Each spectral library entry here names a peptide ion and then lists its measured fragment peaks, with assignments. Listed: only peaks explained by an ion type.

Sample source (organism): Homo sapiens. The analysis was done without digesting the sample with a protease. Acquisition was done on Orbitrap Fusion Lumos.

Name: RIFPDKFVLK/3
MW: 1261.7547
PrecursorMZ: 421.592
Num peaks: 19
120.081 45 Imm-F
129.102 100 y1-H2O
130.086 25 y1-NH3
147.112 33 y1
242.197 9 a2
260.196 22 y2
270.192 28 b2
389.265 20 a3
417.260 95 b3
506.331 25 y4
629.337 82 b5
634.427 10 y5
749.454 15 y6
757.435 28 b6
876.506 34 a7
886.489 53 b7-H2O
904.503 25 b7
1003.569 19 b8
1262.758 55 precursor
Conf.: 0.99